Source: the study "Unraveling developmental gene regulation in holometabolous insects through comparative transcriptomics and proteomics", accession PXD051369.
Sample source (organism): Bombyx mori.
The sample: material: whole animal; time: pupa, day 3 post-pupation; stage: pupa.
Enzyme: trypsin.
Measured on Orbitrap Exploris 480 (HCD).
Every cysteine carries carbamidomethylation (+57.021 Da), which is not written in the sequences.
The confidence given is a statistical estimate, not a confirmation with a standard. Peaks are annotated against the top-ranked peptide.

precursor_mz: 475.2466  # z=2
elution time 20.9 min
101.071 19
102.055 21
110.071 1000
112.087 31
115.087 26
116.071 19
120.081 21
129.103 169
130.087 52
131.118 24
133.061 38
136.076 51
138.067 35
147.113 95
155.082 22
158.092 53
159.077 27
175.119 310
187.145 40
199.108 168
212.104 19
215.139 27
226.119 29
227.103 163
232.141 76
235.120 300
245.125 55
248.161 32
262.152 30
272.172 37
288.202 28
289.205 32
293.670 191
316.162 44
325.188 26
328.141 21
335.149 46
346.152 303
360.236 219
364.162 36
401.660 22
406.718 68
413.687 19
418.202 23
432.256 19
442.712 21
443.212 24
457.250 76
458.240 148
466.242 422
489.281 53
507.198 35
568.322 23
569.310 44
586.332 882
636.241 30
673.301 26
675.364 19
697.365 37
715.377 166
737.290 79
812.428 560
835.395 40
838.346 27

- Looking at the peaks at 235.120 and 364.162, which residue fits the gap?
  Gap of 129.042 observed, consistent with residue mass 129.043 for glutamate (E).

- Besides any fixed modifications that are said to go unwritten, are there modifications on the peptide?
  Nope.

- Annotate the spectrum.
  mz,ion
110.07,H immonium
586.33,y6
812.43,y8
466.24,precursor-H2O++
175.12,y1
346.15,b3-H2O
235.12,b2
293.67,y6++
199.11,internal PE-CO
715.38,y7
227.10,internal PE
406.72,y8++
245.13,y2-NH3
158.09,y1-NH3
489.28,y5
569.31,y6-NH3
697.37,y7-H2O
364.16,b3
112.09,R-NH3 immonium
262.15,y2
226.12,internal PGA
325.19,internal PGAV
568.32,y6-H2O
155.08,internal PG
102.06,E immonium
432.26,y4

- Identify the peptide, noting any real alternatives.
  HPEPGAVSR
Confidence: 0.99

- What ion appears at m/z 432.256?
  You are looking at y4 at m/z 432.256, which corresponds to the last 4 residues (AVSR), charge 1+.

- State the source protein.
  Beta-galactosidase (100302607, A0A8R2R023), residues 2739 to 2747.

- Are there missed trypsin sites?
  No.